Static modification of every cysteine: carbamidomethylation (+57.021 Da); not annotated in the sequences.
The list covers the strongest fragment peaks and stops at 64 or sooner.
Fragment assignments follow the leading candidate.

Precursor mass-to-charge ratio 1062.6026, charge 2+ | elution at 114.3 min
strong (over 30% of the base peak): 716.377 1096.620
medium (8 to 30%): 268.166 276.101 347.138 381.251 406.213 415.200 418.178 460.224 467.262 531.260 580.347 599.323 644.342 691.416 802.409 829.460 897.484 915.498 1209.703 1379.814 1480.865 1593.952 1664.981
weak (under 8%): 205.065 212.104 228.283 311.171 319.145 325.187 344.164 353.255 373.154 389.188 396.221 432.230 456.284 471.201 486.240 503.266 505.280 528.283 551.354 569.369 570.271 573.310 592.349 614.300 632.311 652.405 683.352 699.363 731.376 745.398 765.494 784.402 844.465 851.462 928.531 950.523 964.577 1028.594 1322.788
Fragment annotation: 406.213 is y3 +CVK, 505.280 is y4 +V, 716.377 is y6 +PN, 829.460 is y7 +L, 928.531 is y8 +V, 1096.620 is y10 +PA, 1209.703 is y11 +L, 1322.788 is y12 +L, 1379.814 is y13 +G, 1480.865 is y14 +T, 1593.952 is y15 +L, 1664.981 is y16 +A, 205.065 is b2 +GM(+15.99), 276.101 is b3 +A, 347.138 is b4 +A, 460.224 is b5 +L, 531.260 is b6 +A, 644.342 is b7 +L, 745.398 is b8 +T, 802.409 is b9 +G, 915.498 is b10 +L, 389.188 is y3-NH3, 212.104 is b3-CH4SO, 467.262 is b6-CH4SO, 580.347 is b7-CH4SO, 784.402 is b9-H2O, 897.484 is b10-H2O, 964.577 is b11-CH4SO, 319.145 is a4, 432.230 is a5, 503.266 is a6, 268.166 is internal PAV, 311.171 is internal PNV, 325.187 is internal LPN, 381.251 is internal GLLP, 471.201 is internal PNVC, 570.271 is internal PNVCV, 592.349 is internal PAVLPN
Ranked matches: {"GM(+15.99)AALALTGLLPAVLPNVCVK": "confident"}
Modifications: oxidation on M2; Elemental formula: C95H166N24O26S2; Backbone bonds with an ion: 15 of 20; Order taken from the database: G1-M2, P12-A13, P16-N17, C19-K21

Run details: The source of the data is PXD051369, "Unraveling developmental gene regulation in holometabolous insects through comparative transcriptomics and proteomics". In terms of species, the sample is from Bombyx mori. Proteolysis was carried out with trypsin. Spectra were recorded on Orbitrap Exploris 480 using HCD fragmentation.